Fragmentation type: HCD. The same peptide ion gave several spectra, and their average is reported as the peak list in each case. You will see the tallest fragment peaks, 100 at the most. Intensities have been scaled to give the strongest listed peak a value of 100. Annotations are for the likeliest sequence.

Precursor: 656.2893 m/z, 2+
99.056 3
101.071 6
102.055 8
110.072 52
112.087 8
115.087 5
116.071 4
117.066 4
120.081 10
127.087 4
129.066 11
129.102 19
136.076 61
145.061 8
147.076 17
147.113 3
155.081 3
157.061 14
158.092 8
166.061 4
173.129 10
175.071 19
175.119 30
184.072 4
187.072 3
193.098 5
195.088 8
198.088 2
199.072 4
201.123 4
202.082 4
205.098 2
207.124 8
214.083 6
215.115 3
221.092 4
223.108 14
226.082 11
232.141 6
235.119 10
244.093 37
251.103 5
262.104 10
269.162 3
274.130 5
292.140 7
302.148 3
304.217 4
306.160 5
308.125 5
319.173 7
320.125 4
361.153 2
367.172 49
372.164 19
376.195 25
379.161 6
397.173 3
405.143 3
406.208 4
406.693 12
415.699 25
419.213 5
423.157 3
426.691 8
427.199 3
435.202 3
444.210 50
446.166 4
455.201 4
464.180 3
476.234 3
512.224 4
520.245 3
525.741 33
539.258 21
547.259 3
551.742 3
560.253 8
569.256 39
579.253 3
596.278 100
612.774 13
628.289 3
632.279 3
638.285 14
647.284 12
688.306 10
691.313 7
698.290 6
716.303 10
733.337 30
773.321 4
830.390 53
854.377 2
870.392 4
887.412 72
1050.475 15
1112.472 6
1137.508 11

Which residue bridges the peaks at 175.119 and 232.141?
Observed 57.022, residue mass 57.021, matched to glycine (G).

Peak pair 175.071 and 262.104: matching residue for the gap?
A residue mass of 87.032, that of serine (S), matches the observed gap of 87.033.

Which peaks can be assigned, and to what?
y1 175.12
y2 232.14
y3 319.17
y4 376.20
y5 539.26
y6 596.28
y7 733.34
y7(2+) 367.17
y8 830.39
y8(2+) 415.70
y9 887.41
y9(2+) 444.21
y10 1050.48
y10(2+) 525.74
y11 1137.51
y12(2+) 612.77
b2 175.07
b3 262.10
b7 716.30
b8 773.32
y1-17 158.09
y2-17 215.12
y3-17 302.15
y8-18(2+) 406.69
y9-17 870.39
y9-18(2+) 435.20
y11-18(2+) 560.25
b2-18 157.06
b3-18 244.09
b5-18 464.18
b7-18 698.29
a2 147.08
a7 688.31
p-18(2+) 647.28
int. GS-28 117.07
int. GP-28 127.09
int. GS 145.06
int. GP 155.08
int. GSG-18 184.07
int. YG-28 193.10
int. HG 195.09
int. GSG 202.08
int. PH-28 207.12
int. YG 221.09
int. SY-28 223.11
int. PH 235.12
int. SY 251.10
int. GPH 292.14
int. SYG 308.13
int. YGPH 455.20
int. PHGYG 512.22
immonium H 110.07
immonium R-17 112.09
immonium Y 136.08

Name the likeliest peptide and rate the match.
SSSYGPHGYGSGR (firm, 99%)

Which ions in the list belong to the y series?
y1, y2, y3, y4, y5, y6, y7, y8, y9, y10, y11 and y12.

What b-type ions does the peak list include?
b2, b3, b7 and b8.

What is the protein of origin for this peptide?
Hornerin (HRNR, Q86YZ3), residues 555 to 567.